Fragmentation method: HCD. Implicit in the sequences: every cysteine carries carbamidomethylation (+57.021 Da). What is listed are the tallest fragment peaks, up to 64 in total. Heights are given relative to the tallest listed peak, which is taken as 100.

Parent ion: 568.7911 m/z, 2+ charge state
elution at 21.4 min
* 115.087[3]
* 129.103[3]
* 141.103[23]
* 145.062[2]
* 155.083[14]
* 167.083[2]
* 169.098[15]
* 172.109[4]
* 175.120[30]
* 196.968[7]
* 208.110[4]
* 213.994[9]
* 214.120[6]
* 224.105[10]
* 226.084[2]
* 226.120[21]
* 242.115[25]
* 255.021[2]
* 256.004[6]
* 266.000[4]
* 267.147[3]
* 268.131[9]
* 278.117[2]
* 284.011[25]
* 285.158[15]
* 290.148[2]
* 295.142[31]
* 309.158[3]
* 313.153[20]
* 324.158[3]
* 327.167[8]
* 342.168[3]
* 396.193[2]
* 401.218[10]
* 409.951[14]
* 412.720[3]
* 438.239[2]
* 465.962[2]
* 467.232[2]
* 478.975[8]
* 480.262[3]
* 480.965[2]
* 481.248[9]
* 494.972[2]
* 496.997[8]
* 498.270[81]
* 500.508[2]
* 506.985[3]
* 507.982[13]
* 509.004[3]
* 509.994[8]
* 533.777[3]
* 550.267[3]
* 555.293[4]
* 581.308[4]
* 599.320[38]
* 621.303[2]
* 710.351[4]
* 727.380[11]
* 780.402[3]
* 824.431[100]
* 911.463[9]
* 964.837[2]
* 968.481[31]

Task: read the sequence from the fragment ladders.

The neutral mass of the precursor (m/z 568.7911, 2+) is 1135.568 Da.

Starting from water plus a proton (19.018), the y series reads from the C-terminus:
y1 175.120: +156.102 = R
y3 401.218: +226.098 = possibly E + P (order not shown)
y4 498.270: +97.052 = P
y5 599.320: +101.050 = T
y6 727.380: +128.060 = Q
y7 824.431: +97.051 = P
y8 911.463: +87.032 = S
y9 968.481: +57.018 = G
The last y ion falls 168.09 short of MH+, which corresponds to possibly A + P (order not shown)

The b-ion series, read from the N-terminus, with a start of 1.007 (one proton):
b2 169.098: +168.091 = possibly A + P (order not shown)
b3 226.120: +57.022 = G
b4 313.153: +87.033 = S

From these steps alone: [168.091]GSPQTP[226.098]R.

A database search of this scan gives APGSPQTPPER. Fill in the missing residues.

168.091 Da is AP, whose residues add up to 168.090.
226.098 Da is PE, whose residues add up to 226.095.
Its calculated mass is 1135.562 Da, and the precursor gives 1135.568.

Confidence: high, 99%
Annotated peaks: y_7 824.43, y_4 498.27, y_5 599.32, y_9 968.48, b_4-H2O 295.14, y_1 175.12, internal-PGS 242.12, a_2 141.10, b_3 226.12, b_4 313.15, b_2 169.10, a_4 285.16, internal-PG 155.08, y_6 727.38, internal-PGS-H2O 224.11, y_3 401.22, y_8 911.46, y_4-NH3 481.25, internal-PQT 327.17, b_3-H2O 208.11, y_5-H2O 581.31, y_6-NH3 710.35, y_4-H2O 480.26, internal-PQT-H2O 309.16, y_7^2 412.72, internal-PPE 324.16, b_7-H2O 621.30, internal-GS 145.06